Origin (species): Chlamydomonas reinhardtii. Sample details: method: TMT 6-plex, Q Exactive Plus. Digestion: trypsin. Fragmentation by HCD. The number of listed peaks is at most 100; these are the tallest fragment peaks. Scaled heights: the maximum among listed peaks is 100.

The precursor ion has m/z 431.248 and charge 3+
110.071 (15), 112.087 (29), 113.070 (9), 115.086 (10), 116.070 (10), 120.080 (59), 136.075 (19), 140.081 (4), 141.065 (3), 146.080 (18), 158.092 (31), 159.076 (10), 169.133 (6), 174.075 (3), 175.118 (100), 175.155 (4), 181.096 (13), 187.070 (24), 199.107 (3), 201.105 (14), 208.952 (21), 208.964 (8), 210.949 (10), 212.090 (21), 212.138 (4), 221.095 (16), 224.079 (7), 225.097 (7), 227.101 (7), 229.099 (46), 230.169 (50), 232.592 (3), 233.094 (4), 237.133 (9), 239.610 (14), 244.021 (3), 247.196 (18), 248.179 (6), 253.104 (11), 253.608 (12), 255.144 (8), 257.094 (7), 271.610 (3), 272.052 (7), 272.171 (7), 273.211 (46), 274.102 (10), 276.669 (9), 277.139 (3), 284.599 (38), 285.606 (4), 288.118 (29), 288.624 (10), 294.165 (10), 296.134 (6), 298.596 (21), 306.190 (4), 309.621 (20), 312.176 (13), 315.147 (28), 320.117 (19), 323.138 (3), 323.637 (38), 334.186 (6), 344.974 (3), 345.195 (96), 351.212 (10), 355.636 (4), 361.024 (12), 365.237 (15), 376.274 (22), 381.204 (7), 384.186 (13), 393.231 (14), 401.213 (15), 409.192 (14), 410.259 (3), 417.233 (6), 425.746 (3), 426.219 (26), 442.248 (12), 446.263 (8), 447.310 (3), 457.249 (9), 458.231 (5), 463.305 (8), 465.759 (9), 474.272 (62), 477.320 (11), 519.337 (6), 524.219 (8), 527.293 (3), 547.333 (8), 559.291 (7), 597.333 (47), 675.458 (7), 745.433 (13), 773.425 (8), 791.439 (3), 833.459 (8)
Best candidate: [TMT6plex]-DPPRPVPER (0.90)
Matched intensity: 33%
Bond coverage: 5 of 8
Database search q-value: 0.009
Protein match: Uncharacterized protein (CHLRE_09g392282v5, A0A2K3DE97)
Protein positions: 364-372
Order not fixed by the main ion series: P3-R4, P5-V6, P7-E8
Assignments: y1+ 175.118, y3+ 401.213, y5+ 597.333, y7++ 425.746, y8++ 474.272, b1+ 345.195, b2+ 442.248, b6++ 446.263, y1-NH3+ 158.092, y3-NH3+ 384.186, y7-NH3+ 833.459, y7-NH3++ 417.233, y8-NH3++ 465.759, internal PPR 351.212, internal PPRPV 547.333, imm R-NH3 112.087, cleaved tag 230.169